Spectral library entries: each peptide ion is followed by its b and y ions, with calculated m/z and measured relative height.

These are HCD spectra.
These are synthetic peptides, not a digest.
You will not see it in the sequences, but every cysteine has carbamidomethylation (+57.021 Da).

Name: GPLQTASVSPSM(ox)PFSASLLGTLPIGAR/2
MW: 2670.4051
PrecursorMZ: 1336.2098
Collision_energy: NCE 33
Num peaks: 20
155.081 21 b2+
175.119 26 y1+
268.166 22 b3+
303.178 22 y3+
396.224 32 b4+
513.314 71 y5+
568.309 20 b6+
626.398 19 y6+
655.341 11 b7+
754.409 8 b8+
784.468 44 y8+
897.552 20 y9+
1010.636 11 y10+
1097.668 25 y11+
1168.705 18 y12+
1255.737 16 y13+
1499.858 100 y15+
1646.893 9 y16+
1830.978 17 y18+
1918.010 17 y19+

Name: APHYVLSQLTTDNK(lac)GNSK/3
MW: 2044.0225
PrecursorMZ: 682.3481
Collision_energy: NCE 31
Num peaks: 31
147.113 31 y1+
169.097 26 b2+
203.108 17 y4++
234.145 8 y2+
306.156 8 b3+
348.188 7 y3+
360.188 5 y6++
405.209 39 y4+
448.735 2 b8++
468.225 13 y8++
469.219 10 b4+
505.277 5 b9++
518.749 5 y9++
568.288 16 b5+
575.291 1 y10++
605.325 12 y5+
606.325 3 b11++
639.320 23 y11++
663.838 10 b12++
681.372 10 b6+
682.836 100 y12++
719.368 25 y6+
788.912 3 y14++
834.395 32 y7+
896.462 16 b8+
935.443 47 y8+
1009.547 12 b9+
1036.491 32 y9+
1110.594 1 b10+
1149.575 6 y10+
1364.665 1 y12+

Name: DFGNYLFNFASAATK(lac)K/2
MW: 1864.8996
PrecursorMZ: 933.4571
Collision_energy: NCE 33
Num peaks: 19
147.113 10 y1+
263.103 56 b2+
320.124 23 b3+
347.229 54 y2+
434.167 31 b4+
448.277 62 y3+
519.314 48 y4+
590.351 31 y5+
597.230 54 b5+
677.383 64 y6+
710.314 8 b6+
748.420 52 y7+
895.488 39 y8+
1009.531 61 y9+
1156.600 100 y10+
1269.684 48 y11+
1432.747 13 y12+
1546.790 2 y13+
1603.812 2 y14+

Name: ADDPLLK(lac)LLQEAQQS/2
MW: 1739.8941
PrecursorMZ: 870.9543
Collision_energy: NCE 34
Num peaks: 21
106.050 8 y1+
187.071 9 b2+
234.108 53 y2+
302.098 26 b3+
362.167 17 y3+
399.151 47 b4+
433.204 7 y4+
512.235 57 b5+
562.247 4 y5+
625.319 80 b6+
690.305 8 y6+
720.409 2 y12++
754.404 11 b13++
803.389 5 y7+
825.435 100 b7+
916.473 5 y8+
938.519 58 b8+
1051.603 15 b9+
1116.589 3 y9+
1179.662 3 b10+
1308.705 3 b11+

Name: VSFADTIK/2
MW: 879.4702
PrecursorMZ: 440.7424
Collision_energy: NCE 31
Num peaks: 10
147.113 30 y1+
187.108 53 b2+
260.197 11 y2+
347.692 9 y6++
361.245 14 y3+
391.208 3 y7++
476.271 26 y4+
547.309 44 y5+
694.377 83 y6+
781.409 100 y7+

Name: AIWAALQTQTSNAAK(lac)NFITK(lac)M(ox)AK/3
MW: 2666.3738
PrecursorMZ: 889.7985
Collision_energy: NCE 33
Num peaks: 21
147.113 17 y1+
185.128 31 b2+
218.150 18 y2+
365.185 38 y3+
371.208 57 b3+
442.245 66 b4+
513.282 71 b5+
565.301 36 y4+
626.366 27 b6+
666.349 100 y5+
754.425 14 b7+
779.433 65 y6+
855.472 15 b8+
926.502 49 y7+
1040.544 73 y8+
1240.661 46 y9+
1311.698 27 y10+
1356.691 10 b13+
1382.735 12 y11+
1427.728 8 b14+
1684.857 10 y14+

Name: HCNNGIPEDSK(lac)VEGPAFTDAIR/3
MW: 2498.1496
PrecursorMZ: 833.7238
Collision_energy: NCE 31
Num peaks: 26
175.119 85 y1+
288.203 11 y2+
359.240 20 y3+
445.740 24 y8++
474.251 32 y9++
526.183 14 b4+
575.315 20 y5+
583.204 2 b5+
662.783 2 b11++
688.364 5 y12++
722.383 29 y6+
776.838 1 b13++
789.394 8 y14++
793.420 11 y7+
805.349 4 b14++
890.473 72 y8+
902.442 19 y16++
947.495 100 y9+
1013.452 2 b18++
1076.537 68 y10+
1101.537 1 y20++
1175.605 60 y11+
1375.722 2 y12+
1462.754 1 y13+
1577.781 1 y14+
1609.691 2 b14+

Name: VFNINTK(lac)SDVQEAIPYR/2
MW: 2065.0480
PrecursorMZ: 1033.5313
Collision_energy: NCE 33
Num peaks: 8
175.119 62 y1+
247.144 29 b2+
361.187 37 b3+
435.235 100 y3+
1177.585 57 y10+
1377.701 22 y11+
1478.749 23 y12+
1592.792 40 y13+

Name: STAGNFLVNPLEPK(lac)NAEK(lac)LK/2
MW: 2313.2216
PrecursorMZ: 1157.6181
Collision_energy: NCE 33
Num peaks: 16
147.113 4 y1+
260.197 5 y2+
431.188 5 b5+
460.313 11 y3+
578.257 9 b6+
589.356 6 y4+
660.393 10 y5+
691.341 6 b7+
774.436 10 y6+
790.409 4 b8+
1071.604 100 y8+
1200.647 13 y9+
1313.731 3 y10+
1410.784 63 y11+
1524.827 26 y12+
1623.895 10 y13+

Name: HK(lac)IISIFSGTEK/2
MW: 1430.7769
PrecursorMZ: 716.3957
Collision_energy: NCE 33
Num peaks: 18
147.113 30 y1+
276.155 9 y2+
338.182 100 b2+
377.203 6 y3+
434.225 16 y4+
451.266 22 b3+
521.257 23 y5+
564.350 11 b4+
651.382 6 b5+
668.325 24 y6+
764.466 9 b6+
781.409 8 y7+
868.441 26 y8+
911.535 5 b7+
981.525 36 y9+
998.567 4 b8+
1094.609 57 y10+
1294.725 22 y11+

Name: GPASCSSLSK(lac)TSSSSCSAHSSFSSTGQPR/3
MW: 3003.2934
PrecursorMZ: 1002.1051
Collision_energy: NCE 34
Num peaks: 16
155.081 45 b2+
175.119 19 y1+
226.119 23 b3+
272.172 31 y2+
457.252 9 y4+
558.299 8 y5+
595.781 10 y11++
645.331 12 y6+
732.363 23 y7+
879.432 23 y8+
966.464 57 y9+
1053.496 100 y10+
1180.492 67 b23++
1190.555 52 y11+
1261.592 21 y12+
1348.624 22 y13+

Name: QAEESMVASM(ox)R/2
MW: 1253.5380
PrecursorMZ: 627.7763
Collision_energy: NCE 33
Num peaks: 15
175.119 100 y1+
200.103 24 b2+
290.150 27 y5++
322.154 6 y2+
329.146 20 b3+
409.186 27 y3+
458.188 3 b4+
480.223 69 y4+
545.220 8 b5+
579.292 48 y5+
710.332 32 y6+
797.364 53 y7+
926.407 25 y8+
1055.450 41 y9+
1126.487 12 y10+

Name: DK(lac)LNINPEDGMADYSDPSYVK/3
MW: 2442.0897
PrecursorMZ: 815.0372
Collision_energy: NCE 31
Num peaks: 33
147.113 26 y1+
246.181 11 y2+
316.150 43 b2+
328.684 1 b5++
385.706 4 b6++
398.198 1 y7++
409.245 17 y3+
429.234 25 b3+
434.232 1 b7++
496.277 12 y4+
537.243 3 y9++
543.277 28 b4+
556.267 3 b9++
593.329 100 y5+
638.282 8 y11++
656.361 36 b5+
708.356 16 y6+
743.330 4 b13++
770.404 32 b6+
795.388 27 y7+
837.354 9 y15++
894.375 3 y16++
958.452 25 y8+
996.500 1 b8+
1073.479 29 y9+
1111.527 2 b9+
1144.516 27 y10+
1148.999 3 b20++
1168.548 5 b10+
1275.556 1 y11+
1332.578 14 y12+
1447.605 7 y13+
1673.700 4 y15+